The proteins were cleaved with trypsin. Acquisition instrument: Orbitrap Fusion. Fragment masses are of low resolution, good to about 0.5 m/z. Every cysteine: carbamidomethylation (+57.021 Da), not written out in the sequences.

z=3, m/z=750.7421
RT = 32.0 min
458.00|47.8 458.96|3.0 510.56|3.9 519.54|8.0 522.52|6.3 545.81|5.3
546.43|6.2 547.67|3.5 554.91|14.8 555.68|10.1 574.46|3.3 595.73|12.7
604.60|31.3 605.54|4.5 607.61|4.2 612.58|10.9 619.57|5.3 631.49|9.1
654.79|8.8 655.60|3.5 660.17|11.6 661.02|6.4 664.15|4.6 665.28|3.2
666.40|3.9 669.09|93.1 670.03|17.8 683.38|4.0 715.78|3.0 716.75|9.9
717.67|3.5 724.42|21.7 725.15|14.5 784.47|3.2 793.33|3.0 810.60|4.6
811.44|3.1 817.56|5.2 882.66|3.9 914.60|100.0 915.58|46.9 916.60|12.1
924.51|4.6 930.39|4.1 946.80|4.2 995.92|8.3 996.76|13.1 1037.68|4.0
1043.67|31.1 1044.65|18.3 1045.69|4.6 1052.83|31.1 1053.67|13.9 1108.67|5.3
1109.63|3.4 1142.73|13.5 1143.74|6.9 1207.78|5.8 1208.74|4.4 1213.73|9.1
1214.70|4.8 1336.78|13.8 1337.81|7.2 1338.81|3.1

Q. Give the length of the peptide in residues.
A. Peptide length = 20 residues.

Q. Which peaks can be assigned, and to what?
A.
y8^2: 458.00
b9^2: 519.54
b10^2: 554.91
y5: 574.46
b11^2: 604.60
y11^2: 607.61
y6: 631.49
b12-H2O^2: 660.17
y12^2: 664.15
b6-NH3: 666.40
b12^2: 669.09
b6: 683.38
y14^2: 784.47
b14^2: 810.60
y7: 817.56
y8: 914.60
y8 isotope: 915.58
b8: 924.51
b17^2: 946.80
b18^2: 995.92
b9: 1037.68
y9: 1043.67
y9 isotope: 1044.65
b19^2: 1052.83
b10: 1108.67
b10 isotope: 1109.63
y10: 1142.73
y10 isotope: 1143.74
b11: 1207.78
b11 isotope: 1208.74
y11: 1213.73
y11 isotope: 1214.70
b12: 1336.78
b12 isotope: 1337.81

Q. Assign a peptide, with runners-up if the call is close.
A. EKNPDVQIIAVEPWGSQVLK
Conf.: 0.99

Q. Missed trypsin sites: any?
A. Uncut after K2; total 1.

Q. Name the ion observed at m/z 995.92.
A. m/z 995.92 is assigned as b18^2, that is, the first 18 residues (EKNPDVQIIAVEPWGSQV), charge 2+.

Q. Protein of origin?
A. Cysteine synthase (B2M23_03850, A0AAC9QSC8), residues 194 to 213.